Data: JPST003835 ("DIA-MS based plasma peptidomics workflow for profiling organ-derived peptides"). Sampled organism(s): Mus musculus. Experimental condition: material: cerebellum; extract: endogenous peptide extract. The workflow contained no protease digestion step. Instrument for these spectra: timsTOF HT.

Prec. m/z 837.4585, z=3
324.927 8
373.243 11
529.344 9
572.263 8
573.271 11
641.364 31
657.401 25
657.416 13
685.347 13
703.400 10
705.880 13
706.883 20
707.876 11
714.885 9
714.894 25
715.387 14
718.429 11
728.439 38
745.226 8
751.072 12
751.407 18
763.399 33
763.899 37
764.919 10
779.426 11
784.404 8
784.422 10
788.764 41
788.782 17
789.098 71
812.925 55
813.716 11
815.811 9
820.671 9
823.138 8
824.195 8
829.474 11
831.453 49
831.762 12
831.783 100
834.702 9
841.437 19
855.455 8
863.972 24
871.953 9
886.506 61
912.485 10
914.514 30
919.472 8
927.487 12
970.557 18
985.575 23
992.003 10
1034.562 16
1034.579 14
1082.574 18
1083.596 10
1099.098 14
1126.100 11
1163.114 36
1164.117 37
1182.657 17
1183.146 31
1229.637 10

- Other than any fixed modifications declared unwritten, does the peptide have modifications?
  Negative.

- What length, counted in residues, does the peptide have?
  It has 23 residues.

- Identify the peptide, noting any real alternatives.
  GKEQELVQAVKAEDVGTAQRLLQ (near certain)

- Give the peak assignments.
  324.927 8 none
373.243 11 y3
529.344 9 y4
572.263 8 b5
573.271 11 none
641.364 31 b12(2+)
657.401 25 y5
657.416 13 none
685.347 13 b6
703.400 10 none
705.880 13 b13(2+)
706.883 20 none
707.876 11 none
714.885 9 none
714.894 25 y13(2+)
715.387 14 none
718.429 11 none
728.439 38 y6
745.226 8 none
751.072 12 none
751.407 18 none
763.399 33 b14(2+)
763.899 37 b14(2+) 13C
764.919 10 none
779.426 11 none
784.404 8 none
784.422 10 b7
788.764 41 none
788.782 17 none
789.098 71 none
812.925 55 b15(2+)
813.716 11 none
815.811 9 none
820.671 9 none
823.138 8 none
824.195 8 none
829.474 11 y7
831.453 49 parent-H2O(3+)
831.762 12 none
831.783 100 parent-NH3(3+)
834.702 9 none
841.437 19 b16(2+)
855.455 8 y16-NH3(2+)
863.972 24 y16(2+)
871.953 9 none
886.506 61 y8
912.485 10 b8
914.514 30 none
919.472 8 none
927.487 12 b18(2+)
970.557 18 none
985.575 23 y9
992.003 10 none
1034.562 16 none
1034.579 14 y19(2+)
1082.574 18 b10
1083.596 10 y10-NH3
1099.098 14 none
1126.100 11 b21(2+)
1163.114 36 y21(2+)
1164.117 37 none
1182.657 17 b22(2+)
1183.146 31 none
1229.637 10 y11

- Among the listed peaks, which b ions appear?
  b5, b6, b7, b8, b10, b12, b13, b14, b15, b16, b18, b21 and b22.